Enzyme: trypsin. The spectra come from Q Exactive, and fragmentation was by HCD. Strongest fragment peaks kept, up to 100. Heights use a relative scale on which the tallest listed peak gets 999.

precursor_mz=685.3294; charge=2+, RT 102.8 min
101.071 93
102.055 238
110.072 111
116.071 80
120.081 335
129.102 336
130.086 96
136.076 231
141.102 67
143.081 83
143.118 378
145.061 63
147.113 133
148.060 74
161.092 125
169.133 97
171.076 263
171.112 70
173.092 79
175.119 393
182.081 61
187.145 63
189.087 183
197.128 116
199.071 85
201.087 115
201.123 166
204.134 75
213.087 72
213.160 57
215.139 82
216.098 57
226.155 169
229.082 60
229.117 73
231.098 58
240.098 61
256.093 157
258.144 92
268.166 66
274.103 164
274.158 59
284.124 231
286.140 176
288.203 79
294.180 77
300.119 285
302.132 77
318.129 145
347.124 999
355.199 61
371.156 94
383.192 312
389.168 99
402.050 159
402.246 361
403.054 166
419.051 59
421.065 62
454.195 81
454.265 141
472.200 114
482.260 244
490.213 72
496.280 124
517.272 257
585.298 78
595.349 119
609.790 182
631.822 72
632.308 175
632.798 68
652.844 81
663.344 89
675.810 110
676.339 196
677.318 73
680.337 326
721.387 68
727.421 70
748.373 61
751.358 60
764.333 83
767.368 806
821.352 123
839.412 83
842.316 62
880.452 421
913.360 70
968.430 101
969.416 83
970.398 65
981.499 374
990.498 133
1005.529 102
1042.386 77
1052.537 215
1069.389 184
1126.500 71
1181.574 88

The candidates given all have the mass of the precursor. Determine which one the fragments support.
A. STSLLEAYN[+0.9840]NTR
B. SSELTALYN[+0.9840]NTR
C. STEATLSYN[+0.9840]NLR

Which one? C, STEATLSYN[+0.9840]NLR.

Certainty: fairly high, 90%
Assigned peaks:
175.119  y1
288.203  y2
402.246  y3
517.272  y4
680.337  y5
767.368  y6
880.452  y7
981.499  y8
1052.537  y9
1181.574  y10
189.087  b2
318.129  b3
389.168  b4
490.213  b5
171.076  b2-H2O
300.119  b3-H2O
371.156  b4-H2O
472.200  b5-H2O
161.092  a2
284.124  internal TEA-H2O
302.132  internal TEA
102.055  E immonium
136.076  Y immonium